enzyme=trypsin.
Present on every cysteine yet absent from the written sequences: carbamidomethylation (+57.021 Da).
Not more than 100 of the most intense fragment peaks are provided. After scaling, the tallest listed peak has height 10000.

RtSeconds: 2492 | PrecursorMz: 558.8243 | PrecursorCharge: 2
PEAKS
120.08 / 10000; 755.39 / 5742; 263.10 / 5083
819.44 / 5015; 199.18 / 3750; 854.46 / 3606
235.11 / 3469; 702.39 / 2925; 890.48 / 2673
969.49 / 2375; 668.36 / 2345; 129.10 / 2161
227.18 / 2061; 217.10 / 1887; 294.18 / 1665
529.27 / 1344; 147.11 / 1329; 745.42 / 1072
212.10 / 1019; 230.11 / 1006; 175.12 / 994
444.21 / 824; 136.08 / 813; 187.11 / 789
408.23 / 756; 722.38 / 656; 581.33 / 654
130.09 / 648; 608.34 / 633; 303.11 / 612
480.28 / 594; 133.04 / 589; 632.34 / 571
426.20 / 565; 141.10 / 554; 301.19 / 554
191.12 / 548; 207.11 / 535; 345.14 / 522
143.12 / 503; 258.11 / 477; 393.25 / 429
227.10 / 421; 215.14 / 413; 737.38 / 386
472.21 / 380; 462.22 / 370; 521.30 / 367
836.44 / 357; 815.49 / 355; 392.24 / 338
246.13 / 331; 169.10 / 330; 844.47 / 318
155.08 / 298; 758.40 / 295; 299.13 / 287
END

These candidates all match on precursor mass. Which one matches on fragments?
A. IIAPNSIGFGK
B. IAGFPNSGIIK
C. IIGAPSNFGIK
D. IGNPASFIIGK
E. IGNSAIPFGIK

Answer: A

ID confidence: almost certain
Assignments: 120.08 [imm(F)]; 819.44 [y8+]; 199.18 [a2+]; 890.48 [y9+]; 129.10 [y1-H2O+]; 227.18 [b2+]; 147.11 [y1+]; 187.11 [y2-NH3+]; 408.23 [y4+]; 722.38 [y7+]; 130.09 [y1-NH3+]; 608.34 [y6+]; 521.30 [y5+]; 299.13 [PNS internal]
Likely interfering peptide: FDVSSTSVFK, 2+, precursor 558.78. Ions: 263.10 [b2+]; 294.18 [y2+]; 393.25 [y3+]; 480.28 [y4+]; 581.33 [y5+]; 668.36 [y6+]; 755.39 [y7+]; 854.46 [y8+]; 969.49 [y9+]